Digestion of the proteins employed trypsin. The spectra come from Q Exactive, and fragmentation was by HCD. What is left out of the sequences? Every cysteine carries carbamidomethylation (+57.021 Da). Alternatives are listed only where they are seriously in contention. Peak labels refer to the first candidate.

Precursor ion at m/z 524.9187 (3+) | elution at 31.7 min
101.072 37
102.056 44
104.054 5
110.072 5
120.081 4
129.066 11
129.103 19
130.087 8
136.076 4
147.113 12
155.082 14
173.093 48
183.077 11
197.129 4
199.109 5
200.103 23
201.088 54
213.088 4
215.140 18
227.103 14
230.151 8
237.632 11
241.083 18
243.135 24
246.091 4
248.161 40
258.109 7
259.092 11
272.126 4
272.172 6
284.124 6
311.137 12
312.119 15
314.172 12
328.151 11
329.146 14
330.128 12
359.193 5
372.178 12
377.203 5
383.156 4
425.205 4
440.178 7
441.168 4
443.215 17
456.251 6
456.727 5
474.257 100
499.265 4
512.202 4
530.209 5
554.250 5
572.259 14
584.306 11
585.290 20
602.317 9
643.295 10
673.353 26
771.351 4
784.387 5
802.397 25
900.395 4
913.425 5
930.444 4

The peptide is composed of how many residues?
Its length is 14 residues.

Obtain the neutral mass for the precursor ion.
1571.734 Da, the result of (m/z minus 1.00728) times 3.

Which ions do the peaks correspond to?
imm Q: 101.072
imm E: 102.056
y1-18: 129.103
y1-17: 130.087
y1: 147.113
a2: 173.093
b2-18: 183.077
internal PE-28: 199.109
internal AQ: 200.103
b2: 201.088
internal EI-28: 215.140
internal PE: 227.103
y2-18: 230.151
y4^2: 237.632
internal EE-18: 241.083
internal EI: 243.135
y2: 248.161
internal QE: 258.109
internal EE: 259.092
internal EAQ-18: 311.137
internal EEA-18: 312.119
b3: 314.172
internal PET: 328.151
internal EAQ: 329.146
internal EEA: 330.128
y3-18: 359.193
internal EIE: 372.178
y3: 377.203
b4-18: 425.205
b4: 443.215
y4-18: 456.251
y8-18^2: 456.727
y4: 474.257
b5-18: 554.250
b5: 572.259
y5-18: 584.306
y5-17: 585.290
y5: 602.317
b6: 643.295
y6: 673.353
b7: 771.351
y7-18: 784.387
y7: 802.397
b8: 900.395
y8-17: 913.425

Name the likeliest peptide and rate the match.
- AEIEEAQEAQPETK - very high

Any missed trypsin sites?
No, none.

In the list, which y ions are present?
y1, y2, y3, y4, y5, y6 and y7.